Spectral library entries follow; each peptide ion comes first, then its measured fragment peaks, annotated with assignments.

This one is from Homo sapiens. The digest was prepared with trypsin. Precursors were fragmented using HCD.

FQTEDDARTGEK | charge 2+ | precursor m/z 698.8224
101.07(2) (immonium Q)
120.08(84) (immonium F)
129.10(7) (y1-H2O)
130.09(5) (y1-NH3)
133.13(2)
136.08(2)
137.12(2)
147.11(10) (y1)
165.10(52)
175.12(2)
230.11(3) (int. QT)
239.09(2)
242.08(3)
248.14(6) (a2)
249.12(2)
259.11(19) (b2-NH3)
276.13(60) (b2)
333.18(2) (y3)
377.18(9) (b3)
434.22(5) (y4)
446.27(2)
450.29(2)
511.23(2)
552.25(3) (b10-H2O 2+)
561.26(21) (b10 2+)
590.32(3) (y5)
595.23(2)
607.27(2)
607.76(2)
616.28(6) (y11-H2O 2+)
616.78(21) (y11-NH3 2+)
617.27(10)
617.76(2)
625.28(8) (y11 2+)
625.77(6) (b11 2+)
635.34(7)
648.30(2)
650.30(2)
656.33(2)
661.36(21) (y6)
672.29(3)
672.79(7)
680.81(2)
681.30(20)
689.81(17) (precursor-H2O 2+)
690.32(19) (precursor-NH3 2+)
690.81(7)
776.39(10) (y7)
822.36(3)
891.41(17) (y8)
892.40(7)
963.40(2) (b8)
975.39(2)
993.40(5)
1002.43(3) (y9-H2O)
1020.46(25) (y9)
1022.45(3)
1077.46(2)
1095.07(2)
1103.47(7) (b10-H2O)
1121.51(100) (b10)
1232.51(2) (b11-H2O)
1250.53(9) (b11)
1251.52(4)
Assignment confidence: 0.99